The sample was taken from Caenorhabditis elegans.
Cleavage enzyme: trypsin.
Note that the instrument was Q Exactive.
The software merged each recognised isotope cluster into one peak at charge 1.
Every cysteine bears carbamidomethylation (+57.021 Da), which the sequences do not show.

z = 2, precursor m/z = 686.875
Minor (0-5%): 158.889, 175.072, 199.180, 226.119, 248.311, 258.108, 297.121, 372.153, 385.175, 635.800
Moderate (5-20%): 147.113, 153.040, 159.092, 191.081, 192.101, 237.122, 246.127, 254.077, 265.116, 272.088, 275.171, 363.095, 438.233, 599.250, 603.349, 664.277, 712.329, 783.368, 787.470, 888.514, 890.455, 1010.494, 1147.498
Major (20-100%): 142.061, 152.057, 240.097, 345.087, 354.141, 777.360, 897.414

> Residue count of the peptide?
Residue count: 12.

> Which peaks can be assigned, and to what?
y1 147.113
y2 275.171
y5 603.349
y7 787.470
y8 888.514
b2 258.108
b3 372.153
b2-18 240.097
b3-18 354.141

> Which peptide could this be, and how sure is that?
EQNLTALTNIQK (confidence 0.99)

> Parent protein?
Cell division cycle protein 27 homolog (mat-1, Q9N593), residues 643 to 654.